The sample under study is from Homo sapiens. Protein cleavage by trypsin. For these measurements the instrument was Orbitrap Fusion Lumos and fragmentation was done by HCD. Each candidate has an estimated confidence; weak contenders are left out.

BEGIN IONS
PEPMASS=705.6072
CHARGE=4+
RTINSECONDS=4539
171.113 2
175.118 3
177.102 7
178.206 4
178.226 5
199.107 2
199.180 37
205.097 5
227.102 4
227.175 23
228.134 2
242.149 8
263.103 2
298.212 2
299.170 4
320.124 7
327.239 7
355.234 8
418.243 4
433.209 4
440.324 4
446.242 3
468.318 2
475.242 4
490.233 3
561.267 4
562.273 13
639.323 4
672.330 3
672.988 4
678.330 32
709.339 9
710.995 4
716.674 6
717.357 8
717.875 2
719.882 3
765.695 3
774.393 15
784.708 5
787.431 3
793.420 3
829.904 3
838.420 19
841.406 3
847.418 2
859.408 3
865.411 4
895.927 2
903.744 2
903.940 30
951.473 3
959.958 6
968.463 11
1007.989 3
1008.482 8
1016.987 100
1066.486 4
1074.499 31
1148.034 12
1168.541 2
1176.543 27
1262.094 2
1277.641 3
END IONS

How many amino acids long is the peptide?
Its length is 24 residues.

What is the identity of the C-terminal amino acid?
Arginine, written R.

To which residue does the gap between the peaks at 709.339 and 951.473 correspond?
Delta = 242.134; match: lysine (K) with a diglycine remnant of ubiquitin (residue mass 242.138).

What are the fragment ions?
175.12,y1
475.24,y4
562.27,y5
709.34,y6
951.47,y7
1277.64,y10
639.32,y10^2
774.39,y12^2
838.42,y13^2
903.94,y14^2
968.46,y15^2
1016.99,y16^2
678.33,y16^3
1074.50,y17^2
716.67,y17^3
1148.03,y18^2
765.70,y18^3
1176.54,y19^2
784.71,y19^3
841.41,y21^3
227.18,b2
298.21,b3
355.23,b4
468.32,b5
787.43,b8
829.90,y13-NH3^2
959.96,y15-NH3^2
1007.99,y16-H2O^2
1008.48,y16-NH3^2
199.18,a2
327.24,a4
440.32,a5
171.11,internal-GL
177.10,internal-GF-CO
199.11,internal-PT
205.10,internal-GF
227.10,internal-PE
228.13,internal-GLG
242.15,internal-LAG
263.10,internal-FD
299.17,internal-AGLG
320.12,internal-GFD
433.21,internal-LGFD

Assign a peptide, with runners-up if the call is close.
ILAGLGFDPEMQNRPTQK[GG]FSGGWR - almost certain, 99%

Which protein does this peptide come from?
ATP-binding cassette sub-family F member 1 (ABCF1, Q8NE71), residues 434 to 457.